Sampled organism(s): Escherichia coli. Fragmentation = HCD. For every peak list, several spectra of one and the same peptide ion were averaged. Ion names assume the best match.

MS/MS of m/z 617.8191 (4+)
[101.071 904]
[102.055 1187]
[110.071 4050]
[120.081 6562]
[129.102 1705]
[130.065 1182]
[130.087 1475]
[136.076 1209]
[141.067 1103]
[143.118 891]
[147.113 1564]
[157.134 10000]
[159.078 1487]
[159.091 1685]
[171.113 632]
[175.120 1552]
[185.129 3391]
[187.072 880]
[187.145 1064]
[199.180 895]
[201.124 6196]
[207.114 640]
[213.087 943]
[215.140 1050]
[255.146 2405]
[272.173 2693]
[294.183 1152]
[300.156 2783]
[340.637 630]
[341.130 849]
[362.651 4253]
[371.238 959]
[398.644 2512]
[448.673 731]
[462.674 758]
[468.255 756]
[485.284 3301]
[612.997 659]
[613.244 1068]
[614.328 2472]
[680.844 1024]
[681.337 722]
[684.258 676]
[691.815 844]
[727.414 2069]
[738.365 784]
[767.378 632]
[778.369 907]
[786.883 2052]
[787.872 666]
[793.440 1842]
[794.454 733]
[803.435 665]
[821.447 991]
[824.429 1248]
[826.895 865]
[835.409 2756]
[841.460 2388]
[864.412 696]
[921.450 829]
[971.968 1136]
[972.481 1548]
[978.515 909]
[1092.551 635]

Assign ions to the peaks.
175.12 = y1 | 272.17 = y2 | 371.24 = y3 | 485.28 = y4 | 614.33 = y5 | 727.41 = y6 | 841.46 = y7 | 978.52 = y8 | 1092.55 = y9 | 786.88 = y13^2 | 835.41 = y14^2 | 921.45 = y16^2 | 971.97 = y17^2 | 185.13 = b2 | 300.16 = b3 | 255.15 = y2-NH3 | 468.26 = y4-NH3 | 824.43 = y7-NH3 | 778.37 = y13-NH3^2 | 826.90 = y14-NH3^2 | 157.13 = a2 | 187.15 = int(LT-CO) | 215.14 = int(LT) | 102.06 = E immonium | 110.07 = H immonium | 120.08 = F immonium | 972.48 = y17^2 isotope

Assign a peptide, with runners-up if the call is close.
ALDILTATPPDVFNHNLENVPR with a sodium ion in place of a proton (+21.982 Da); the site is not settled
Confidence: confident, 99%

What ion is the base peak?
m/z 157.134 is assigned as a2, that is, the first 2 residues (AL), charge 1+, minus CO.